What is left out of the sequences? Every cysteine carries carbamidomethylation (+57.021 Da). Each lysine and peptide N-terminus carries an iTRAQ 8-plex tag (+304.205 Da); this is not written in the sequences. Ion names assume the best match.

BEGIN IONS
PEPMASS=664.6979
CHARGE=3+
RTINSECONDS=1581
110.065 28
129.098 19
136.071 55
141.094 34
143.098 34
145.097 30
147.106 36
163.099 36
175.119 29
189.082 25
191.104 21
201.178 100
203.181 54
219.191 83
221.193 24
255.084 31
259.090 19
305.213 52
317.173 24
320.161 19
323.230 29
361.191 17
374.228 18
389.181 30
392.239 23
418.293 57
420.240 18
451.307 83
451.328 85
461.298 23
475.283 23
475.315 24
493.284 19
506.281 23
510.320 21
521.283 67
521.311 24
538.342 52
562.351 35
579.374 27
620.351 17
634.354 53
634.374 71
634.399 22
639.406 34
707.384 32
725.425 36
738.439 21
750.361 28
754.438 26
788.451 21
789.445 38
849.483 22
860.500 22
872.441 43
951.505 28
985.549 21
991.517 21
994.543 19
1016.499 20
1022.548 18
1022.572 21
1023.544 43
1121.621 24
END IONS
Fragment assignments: y2+ (579.374); y8++ (634.354); b1+ (418.293); b2+ (475.315); b4+ (725.425); b5+ (872.441); b6+ (985.549); y2-NH3+ (562.351); cleaved tag (305.213)
Rank 1: IGYSM(ox)ILDAEQK - 90%
Chemical formula: C74[13C]14H146N20[15N]2O27S
Precursor error: -7.0 ppm
Explained intensity: 16%
Backbone bonds with an ion: 6 of 11
Precursor neutral mass: 1991.072 Da

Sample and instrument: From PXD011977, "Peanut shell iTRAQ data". Sample species: Arachis hypogaea. Enzyme: trypsin. What were the spectra measured on? TripleTOF 5600.